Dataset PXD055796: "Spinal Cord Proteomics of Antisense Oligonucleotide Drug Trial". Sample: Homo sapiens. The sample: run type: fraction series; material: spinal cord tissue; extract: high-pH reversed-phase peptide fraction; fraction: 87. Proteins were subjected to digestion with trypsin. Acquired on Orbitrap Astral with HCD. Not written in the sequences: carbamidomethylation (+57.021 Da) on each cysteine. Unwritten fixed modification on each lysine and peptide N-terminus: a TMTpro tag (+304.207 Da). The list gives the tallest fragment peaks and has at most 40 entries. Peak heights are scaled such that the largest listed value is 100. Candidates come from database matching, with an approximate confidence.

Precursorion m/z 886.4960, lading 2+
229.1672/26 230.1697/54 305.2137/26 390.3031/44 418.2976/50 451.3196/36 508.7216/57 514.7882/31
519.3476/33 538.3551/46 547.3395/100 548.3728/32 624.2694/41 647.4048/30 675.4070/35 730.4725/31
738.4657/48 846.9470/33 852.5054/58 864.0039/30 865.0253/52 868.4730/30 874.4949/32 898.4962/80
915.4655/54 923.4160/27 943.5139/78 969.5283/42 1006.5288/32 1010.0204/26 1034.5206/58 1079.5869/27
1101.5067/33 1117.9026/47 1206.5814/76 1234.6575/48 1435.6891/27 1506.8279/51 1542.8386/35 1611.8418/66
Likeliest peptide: LEQQACLSSK
Assignment confidence: very strong, 99%
Next best: none in contention
Modified residues: only the fixed ones | Formula: C63[13C]14H132N16[15N]4O24S | Monoisotopic mass: 1770.9795 Da | Cleavages seen: 7 of 9 | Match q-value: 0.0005 | Protein match: Testican-2 (SPOCK2, Q92563) | Species: Homo sapiens
Annotated peaks:
b2 547.3395
y5 898.4962
b6 1034.5206
b1 418.2976
y4 738.4657
y2 538.3551
a1 390.3031
y6 969.5283
y1 451.3196
a2 519.3476
a6 1006.5288
b5 874.4949
a3 647.4048
y7-H2O 1079.5869
tag ion 305.2137